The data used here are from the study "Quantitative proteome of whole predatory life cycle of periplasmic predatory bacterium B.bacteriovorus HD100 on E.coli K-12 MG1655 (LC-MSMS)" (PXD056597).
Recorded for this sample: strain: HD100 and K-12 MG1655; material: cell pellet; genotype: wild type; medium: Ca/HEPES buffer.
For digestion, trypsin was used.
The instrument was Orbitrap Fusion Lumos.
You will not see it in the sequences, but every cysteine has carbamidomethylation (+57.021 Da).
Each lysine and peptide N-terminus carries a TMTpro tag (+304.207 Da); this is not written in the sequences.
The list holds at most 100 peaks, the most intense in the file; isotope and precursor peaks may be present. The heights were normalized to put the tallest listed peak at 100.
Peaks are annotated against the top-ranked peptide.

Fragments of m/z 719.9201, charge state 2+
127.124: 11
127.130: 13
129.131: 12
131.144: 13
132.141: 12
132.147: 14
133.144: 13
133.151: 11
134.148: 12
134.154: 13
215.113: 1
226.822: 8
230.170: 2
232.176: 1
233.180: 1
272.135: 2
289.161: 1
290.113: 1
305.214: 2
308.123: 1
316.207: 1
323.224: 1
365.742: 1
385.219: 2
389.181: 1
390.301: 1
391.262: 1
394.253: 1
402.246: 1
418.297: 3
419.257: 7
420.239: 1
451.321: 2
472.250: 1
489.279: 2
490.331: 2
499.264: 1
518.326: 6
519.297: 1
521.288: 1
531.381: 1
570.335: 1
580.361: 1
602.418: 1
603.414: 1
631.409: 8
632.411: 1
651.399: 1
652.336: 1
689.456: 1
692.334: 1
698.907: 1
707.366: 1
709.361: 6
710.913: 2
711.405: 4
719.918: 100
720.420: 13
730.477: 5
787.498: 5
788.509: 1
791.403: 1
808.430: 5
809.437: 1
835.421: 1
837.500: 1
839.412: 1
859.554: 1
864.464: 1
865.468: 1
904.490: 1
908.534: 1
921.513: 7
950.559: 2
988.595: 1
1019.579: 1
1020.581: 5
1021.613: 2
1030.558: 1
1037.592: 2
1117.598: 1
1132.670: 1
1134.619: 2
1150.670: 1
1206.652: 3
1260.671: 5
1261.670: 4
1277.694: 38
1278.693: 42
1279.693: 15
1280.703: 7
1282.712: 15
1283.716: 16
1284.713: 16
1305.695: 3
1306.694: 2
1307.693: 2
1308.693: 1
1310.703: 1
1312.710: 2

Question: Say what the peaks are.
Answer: y3 +GGR at 289.161, y4 +L at 402.246, y5 +S at 489.279, y6 +Y at 652.336, y7 +G at 709.361, y8 +V at 808.430, y9 +L at 921.513, y10 +V at 1020.581, b1 +N at 419.257, b2 +V at 518.326, b3 +L at 631.409, b4 +V at 730.477, b5 +G at 787.498, b6 +Y at 950.559, b7 +S at 1037.592, b8 +L at 1150.670, y2-NH3 at 215.113, y3-NH3 at 272.135, y4-NH3 at 385.219, y5-NH3 at 472.250, y7-NH3 at 692.334, y8-NH3 at 791.403, y9-NH3 at 904.490, b7-H2O at 1019.579, b8-H2O at 1132.670, a1 at 391.262, a2 at 490.331, parent-H2O++ at 710.913, parent-NH3++ at 711.405, parent++ at 719.918, internal-GYS-H2O at 290.113, internal-GYS at 308.123, cleaved tag at 305.214, tag reporter at 127.124, tag reporter at 127.130, tag reporter at 129.131, tag reporter at 131.144, tag reporter at 132.141, tag reporter at 132.147, tag reporter at 133.144, tag reporter at 133.151, tag reporter at 134.148, tag reporter at 134.154, b3 isotope at 632.411, parent++ isotope at 720.420, y8 isotope at 809.437

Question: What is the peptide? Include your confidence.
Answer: NVLVGYSLGGR
Reliability: 99%
Alternatives: none close
Probably co-isolated: IIASVAEK, charge 2, m/z 719.96; its peaks: y1 at 451.321, b2 at 531.381, y2 at 580.361, b3 at 602.418, y3 at 651.399, y5 at 837.500, b6 at 859.554, y6 at 908.534, b7 at 988.595, y7 at 1021.613